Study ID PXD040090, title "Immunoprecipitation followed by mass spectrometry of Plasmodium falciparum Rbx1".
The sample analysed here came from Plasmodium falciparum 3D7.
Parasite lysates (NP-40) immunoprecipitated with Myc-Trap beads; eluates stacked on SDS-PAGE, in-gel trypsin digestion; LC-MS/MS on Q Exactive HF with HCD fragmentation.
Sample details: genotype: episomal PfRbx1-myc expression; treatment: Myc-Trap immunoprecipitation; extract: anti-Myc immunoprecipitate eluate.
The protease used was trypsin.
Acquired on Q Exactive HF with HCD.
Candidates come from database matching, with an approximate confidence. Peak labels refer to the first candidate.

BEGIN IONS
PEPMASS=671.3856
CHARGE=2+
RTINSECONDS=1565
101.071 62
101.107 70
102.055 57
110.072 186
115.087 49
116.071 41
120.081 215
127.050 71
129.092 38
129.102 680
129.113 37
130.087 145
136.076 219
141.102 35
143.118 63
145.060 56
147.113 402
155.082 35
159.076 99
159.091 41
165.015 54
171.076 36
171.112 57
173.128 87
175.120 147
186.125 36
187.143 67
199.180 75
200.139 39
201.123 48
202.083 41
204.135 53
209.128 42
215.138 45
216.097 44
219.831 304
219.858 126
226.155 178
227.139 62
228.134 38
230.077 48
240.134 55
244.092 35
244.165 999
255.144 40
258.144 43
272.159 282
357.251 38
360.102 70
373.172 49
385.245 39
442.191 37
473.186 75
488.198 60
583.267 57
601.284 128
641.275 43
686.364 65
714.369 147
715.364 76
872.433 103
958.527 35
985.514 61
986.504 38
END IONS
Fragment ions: 147.113 (y1), 244.165 (y2), 357.251 (y3), 159.076 (b2), 272.159 (b3), 385.245 (b4), 872.433 (b8), 985.514 (b9), 129.102 (y1-H2O), 130.087 (y1-NH3), 226.155 (y2-H2O), 227.139 (y2-NH3), 360.102 (int EDD), 373.172 (int KED), 473.186 (int EDDL), 488.198 (int KEDD), 101.107 (immonium K), 102.055 (immonium E)
ID: TGLIKEDDLIPK [firm]
Mods: none
Molecular formula: C60H104N14O20
Theoretical neutral mass: 1340.7551 Da
Precursor mass error: +1.1 ppm
Matched intensity: 51%
Cleavages seen: 7 of 11
Organism: Plasmodium falciparum
Order not fixed by the main ion series: T1-G2, K5-D8